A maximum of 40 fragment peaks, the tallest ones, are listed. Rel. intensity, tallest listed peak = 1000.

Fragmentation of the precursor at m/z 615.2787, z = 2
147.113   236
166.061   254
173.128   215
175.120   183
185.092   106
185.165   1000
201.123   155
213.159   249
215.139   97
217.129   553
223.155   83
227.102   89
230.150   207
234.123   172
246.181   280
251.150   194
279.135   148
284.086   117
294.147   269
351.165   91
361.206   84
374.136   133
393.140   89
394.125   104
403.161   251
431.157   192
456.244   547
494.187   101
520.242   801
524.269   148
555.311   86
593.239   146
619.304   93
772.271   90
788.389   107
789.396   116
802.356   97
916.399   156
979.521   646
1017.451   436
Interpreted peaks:
- y4, 520.242
- y4-CH4SO, 456.244
- y2, 294.147
- y1, 147.113
- y2-CH4SO, 230.150
- b4-NH3, 431.157
- b5-H2O, 593.239
- int. PEM(ox), 374.136
- b3-NH3, 284.086
- y5, 619.304
- y5-CH4SO, 555.311
Candidate peptides:
- QGDFYVPEM(ox)K (highly likely)
Modifications: oxidation on M9; Formula: C55H80N12O18S; Calculated monoisotopic mass: 1228.5434 Da; Intensity explained: 31%; Bond coverage: 4 of 9; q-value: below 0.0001; Species: Homo sapiens; Residues the ladder does not order: Q1-Y5, P7-E8

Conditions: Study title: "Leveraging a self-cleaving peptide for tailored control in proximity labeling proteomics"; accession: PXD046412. Organism of origin: Homo sapiens. Sample details: material: cells; extract: streptavidin pull-down of biotinylated proteins. Proteins were cut into peptides with trypsin. The mass spectrometer used for acquisition was Q Exactive HF. The software merged each recognised isotope cluster into one peak at charge 1.